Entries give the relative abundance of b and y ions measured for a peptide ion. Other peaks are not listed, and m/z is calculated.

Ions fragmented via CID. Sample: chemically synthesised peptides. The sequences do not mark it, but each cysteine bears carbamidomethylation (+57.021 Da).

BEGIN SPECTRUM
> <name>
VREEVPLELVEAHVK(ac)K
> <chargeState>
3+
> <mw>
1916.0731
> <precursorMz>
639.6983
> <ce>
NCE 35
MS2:
(257.635 10) [b4++]
(277.176 40) [y4++]
(312.695 70) [y5++]
(317.218 210) [y2]
(355.695 130) [b6++]
(377.216 100) [y6++]
(385.219 20) [b3]
(412.237 40) [b7++]
(416.287 250) [y3]
(426.751 200) [y7++]
(476.759 579) [b8++]
(483.293 310) [y8++]
(514.262 80) [b4]
(533.301 709) [b9++]
(547.814 150) [y9++]
(553.346 480) [y4]
(582.835 110) [b10++]
(604.356 40) [y10++]
(613.330 529) [b5]
(624.383 509) [y5]
(647.356 40) [b11++]
(652.882 100) [y11++]
(682.875 40) [b12++]
(702.417 50) [y12++]
(710.383 10) [b6]
(751.404 320) [b13++]
(753.425 959) [y6]
(766.938 10) [y13++]
(800.938 140) [b14++]
(823.467 230) [b7]
(831.459 40) [y14++]
(852.494 509) [y7]
(885.991 999) [b15++]
(909.510 10) [y15++]
(952.510 779) [b8]
(965.578 190) [y8]
(1065.594 350) [b9]
(1094.620 70) [y9]
(1164.662 50) [b10]
(1207.704 20) [y10]
(1293.705 30) [b11]
(1364.742 60) [b12]
END SPECTRUM

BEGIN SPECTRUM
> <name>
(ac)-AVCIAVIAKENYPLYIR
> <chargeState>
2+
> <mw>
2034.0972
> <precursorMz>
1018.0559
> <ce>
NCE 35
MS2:
(373.154 160) [b3]
(451.266 30) [y3]
(486.238 410) [b4]
(557.275 819) [b5]
(564.350 10) [y4]
(598.327 20) [y9++]
(633.846 30) [y10++]
(656.344 410) [b6]
(661.403 340) [y5]
(690.388 30) [y11++]
(739.922 50) [y12++]
(769.428 140) [b7]
(775.440 90) [y13++]
(824.466 180) [y6]
(831.983 50) [y14++]
(840.465 40) [b8]
(911.998 120) [y15++]
(938.509 300) [y7]
(961.532 90) [y16++]
(1067.552 619) [y8]
(1097.602 80) [b10]
(1195.647 629) [y9]
(1211.645 60) [b11]
(1266.684 999) [y10]
(1374.709 60) [b12]
(1379.768 649) [y11]
(1478.837 230) [y12]
(1549.874 230) [y13]
(1662.958 40) [y14]
(1860.993 20) [b16]
END SPECTRUM

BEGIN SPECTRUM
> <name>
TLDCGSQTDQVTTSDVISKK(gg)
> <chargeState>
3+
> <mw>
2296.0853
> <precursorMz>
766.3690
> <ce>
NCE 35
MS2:
(215.139 14) [b2]
(261.156 178) [y1]
(330.166 233) [b3]
(344.721 41) [y5++]
(389.251 233) [y2]
(445.751 27) [y7++]
(476.283 725) [y3]
(490.197 164) [b4]
(496.275 82) [y8++]
(547.218 315) [b5]
(589.367 999) [y4]
(596.333 82) [y10++]
(634.250 110) [b6]
(660.362 68) [y11++]
(688.435 383) [y5]
(717.875 151) [y12++]
(768.399 14) [y13++]
(803.462 397) [y6]
(832.429 205) [y14++]
(863.356 96) [b8]
(875.945 438) [y15++]
(890.494 452) [y7]
(904.455 520) [y16++]
(978.383 110) [b9]
(984.471 657) [y17++]
(991.542 383) [y8]
(1018.976 14) [b19++]
(1041.984 27) [y18++]
(1092.589 397) [y9]
(1098.526 27) [y19++]
(1106.442 192) [b10]
(1191.658 55) [y10]
(1205.510 287) [b11]
(1306.558 82) [b12]
(1319.717 27) [y11]
(1407.606 14) [b13]
(1609.665 41) [b15]
(1708.733 14) [b16]
END SPECTRUM

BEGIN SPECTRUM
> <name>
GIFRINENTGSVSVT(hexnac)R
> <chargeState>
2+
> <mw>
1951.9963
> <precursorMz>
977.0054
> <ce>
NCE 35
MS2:
(318.181 20) [b3]
(474.282 210) [b4]
(479.246 40) [y2]
(505.262 10) [y8++]
(562.283 10) [y9++]
(578.314 40) [y3]
(587.366 90) [b5]
(595.302 10) [b11++]
(626.804 40) [y10++]
(644.836 10) [b12++]
(665.346 140) [y4]
(683.826 10) [y11++]
(688.352 30) [b13++]
(701.409 180) [b6]
(737.886 20) [b14++]
(764.415 100) [y5]
(818.418 90) [y13++]
(830.452 959) [b7]
(851.447 100) [y6]
(889.950 30) [b15++]
(891.953 100) [y14++]
(908.468 280) [y7]
(944.495 230) [b8]
(948.495 60) [y15++]
(1009.516 150) [y8]
(1045.542 110) [b9]
(1102.564 120) [b10]
(1123.559 999) [y9]
(1189.596 160) [b11]
(1252.602 150) [y10]
(1288.664 300) [b12]
(1366.645 250) [y11]
(1375.696 130) [b13]
(1474.765 170) [b14]
(1479.729 330) [y12]
(1778.892 270) [b15]
END SPECTRUM

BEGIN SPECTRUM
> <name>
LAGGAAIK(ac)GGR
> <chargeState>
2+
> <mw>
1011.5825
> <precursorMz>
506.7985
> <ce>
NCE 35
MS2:
(175.119 50) [y1]
(185.128 200) [b2]
(232.140 70) [y2]
(242.150 50) [b3]
(286.679 20) [y5++]
(289.162 819) [y3]
(299.171 80) [b4]
(322.198 30) [y6++]
(357.716 20) [y7++]
(370.208 420) [b5]
(414.738 549) [y9++]
(441.246 549) [b6]
(450.257 220) [y10++]
(459.267 969) [y4]
(554.330 490) [b7]
(572.352 869) [y5]
(643.389 999) [y6]
(714.426 220) [y7]
(724.435 549) [b8]
(771.447 130) [y8]
(781.457 60) [b9]
(828.469 909) [y9]
(838.478 40) [b10]
(899.506 80) [y10]
END SPECTRUM

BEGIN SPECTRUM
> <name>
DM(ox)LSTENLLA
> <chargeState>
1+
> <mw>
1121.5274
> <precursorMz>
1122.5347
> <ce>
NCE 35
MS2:
(660.356 30) [y6]
(693.276 50) [b6]
(747.388 30) [y7]
(807.319 70) [b7]
(860.472 40) [y8]
(920.403 839) [b8]
(1007.508 30) [y9]
(1033.487 999) [b9]
END SPECTRUM

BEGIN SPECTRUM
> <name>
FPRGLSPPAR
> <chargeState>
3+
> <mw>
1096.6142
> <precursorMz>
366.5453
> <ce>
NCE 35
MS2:
(172.108 20) [y3++]
(175.119 30) [y1]
(220.634 999) [y4++]
(245.128 20) [b2]
(246.156 30) [y2]
(264.150 180) [y5++]
(286.171 70) [b5++]
(320.692 240) [y6++]
(329.687 480) [b6++]
(343.209 799) [y3]
(349.203 20) [y7++]
(378.214 250) [b7++]
(427.254 60) [y8++]
(440.262 759) [y4]
(462.259 40) [b9++]
(475.780 509) [y9++]
(527.294 90) [y5]
(571.335 140) [b5]
(640.378 110) [y6]
(658.367 350) [b6]
END SPECTRUM